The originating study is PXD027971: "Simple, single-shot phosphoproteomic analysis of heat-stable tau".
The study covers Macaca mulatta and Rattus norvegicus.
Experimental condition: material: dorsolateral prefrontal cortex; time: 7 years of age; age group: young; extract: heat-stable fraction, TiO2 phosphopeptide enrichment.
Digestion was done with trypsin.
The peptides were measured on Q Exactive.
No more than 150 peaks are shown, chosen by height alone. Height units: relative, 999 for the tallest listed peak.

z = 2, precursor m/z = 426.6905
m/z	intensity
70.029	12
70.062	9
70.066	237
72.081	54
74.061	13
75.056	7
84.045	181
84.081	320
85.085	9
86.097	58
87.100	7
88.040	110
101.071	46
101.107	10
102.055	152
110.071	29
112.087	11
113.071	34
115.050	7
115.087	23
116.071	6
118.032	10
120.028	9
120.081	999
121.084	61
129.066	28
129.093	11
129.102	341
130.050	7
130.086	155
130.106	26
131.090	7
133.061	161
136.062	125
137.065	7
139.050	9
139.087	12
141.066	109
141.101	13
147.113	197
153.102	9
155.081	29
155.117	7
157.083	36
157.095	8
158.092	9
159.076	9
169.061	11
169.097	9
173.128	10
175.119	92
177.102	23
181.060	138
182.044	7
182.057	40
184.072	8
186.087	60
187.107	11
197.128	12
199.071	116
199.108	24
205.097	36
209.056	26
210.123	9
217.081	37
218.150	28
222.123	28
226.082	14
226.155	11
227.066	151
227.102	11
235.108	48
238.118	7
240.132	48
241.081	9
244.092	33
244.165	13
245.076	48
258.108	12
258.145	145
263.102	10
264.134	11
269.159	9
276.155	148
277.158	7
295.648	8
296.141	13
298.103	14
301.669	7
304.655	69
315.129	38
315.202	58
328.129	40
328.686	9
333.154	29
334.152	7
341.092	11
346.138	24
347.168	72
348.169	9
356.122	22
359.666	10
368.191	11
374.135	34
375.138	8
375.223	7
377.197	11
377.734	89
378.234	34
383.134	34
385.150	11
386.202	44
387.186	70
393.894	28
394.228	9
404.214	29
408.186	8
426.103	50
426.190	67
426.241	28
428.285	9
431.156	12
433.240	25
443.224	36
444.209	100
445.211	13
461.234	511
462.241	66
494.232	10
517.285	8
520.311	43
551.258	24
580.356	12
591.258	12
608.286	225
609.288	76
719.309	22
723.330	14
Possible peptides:
1. EDFGQEK 0.99
Modifications: none
Cleavages seen: 6 of 6
Order taken from the database: none
Matched peaks: 84.05 is immonium E-H2O; 84.08 is immonium K-NH3; 85.09 is immonium K-NH3+i; 88.04 is immonium D; 101.07 is immonium Q; 101.11 is immonium K; 102.06 is a1; 120.08 is immonium F; 121.08 is immonium F+i; 129.10 is y1-H2O; 130.09 is y1-NH3; 130.11 is y1-H2O+i; 131.09 is y1-NH3+i; 147.11 is y1; 158.09 is int GQ-CO; 177.10 is int FG-CO; 186.09 is int GQ; 205.10 is int FG; 217.08 is a2; 227.07 is b2-H2O; 235.11 is int DF-CO; 245.08 is b2; 258.11 is int QE; 258.15 is y2-H2O; 263.10 is int DF; 276.16 is y2; 277.16 is y2+i; 295.65 is y5-H2O²⁺; 296.14 is y5-NH3²⁺; 304.66 is y5²⁺; 315.13 is int GQE; 333.15 is int FGQ; 374.14 is b3-H2O; 375.14 is b3-H2O+i; 386.20 is y3-H2O; 387.19 is y3-NH3; 404.21 is y3; 431.16 is b4-H2O; 443.22 is y4-H2O; 444.21 is y4-NH3; 445.21 is y4-NH3+i; 461.23 is y4; 462.24 is y4+i; 723.33 is y6